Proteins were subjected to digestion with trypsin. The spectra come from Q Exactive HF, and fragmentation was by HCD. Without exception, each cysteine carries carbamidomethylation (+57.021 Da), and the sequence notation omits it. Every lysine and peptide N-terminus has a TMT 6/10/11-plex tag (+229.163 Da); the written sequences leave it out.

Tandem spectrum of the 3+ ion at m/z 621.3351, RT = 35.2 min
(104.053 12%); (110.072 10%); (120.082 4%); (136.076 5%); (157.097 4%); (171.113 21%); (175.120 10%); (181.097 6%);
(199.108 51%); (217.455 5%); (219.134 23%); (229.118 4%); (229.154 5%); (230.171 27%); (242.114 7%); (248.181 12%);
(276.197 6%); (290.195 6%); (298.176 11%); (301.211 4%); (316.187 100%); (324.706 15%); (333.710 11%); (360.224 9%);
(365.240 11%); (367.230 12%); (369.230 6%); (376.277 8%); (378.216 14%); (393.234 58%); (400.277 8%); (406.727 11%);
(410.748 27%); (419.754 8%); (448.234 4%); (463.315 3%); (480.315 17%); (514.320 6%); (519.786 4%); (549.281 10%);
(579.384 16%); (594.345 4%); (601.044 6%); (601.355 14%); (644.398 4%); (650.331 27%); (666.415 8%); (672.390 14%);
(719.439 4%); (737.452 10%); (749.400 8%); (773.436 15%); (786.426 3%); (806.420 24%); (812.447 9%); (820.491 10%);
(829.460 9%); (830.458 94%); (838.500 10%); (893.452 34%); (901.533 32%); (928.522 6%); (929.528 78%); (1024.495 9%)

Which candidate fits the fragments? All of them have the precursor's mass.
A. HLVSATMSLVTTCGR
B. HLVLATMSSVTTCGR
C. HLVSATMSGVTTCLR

Option C, HLVSATMSGVTTCLR.

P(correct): 99%
Labelled peaks:
893.452	y8+
650.331	y5+
230.171	intact tag
410.748	b6-H2O++
806.420	y7+
480.315	b2+
579.384	b3+
324.706	b4-H2O++
367.230	b1+
104.053	imm(M)
333.710	b4++
820.491	b6-H2O+
175.120	y1+
737.452	b5+
549.281	y4+
110.072	imm(H)
838.500	b6+
360.224	b5-H2O++
1024.495	y9+
749.400	y6+
419.754	b6++
666.415	b4+
290.195	b3++
369.230	b5++
448.234	y3+
719.439	b5-H2O+
519.786	b8-H2O++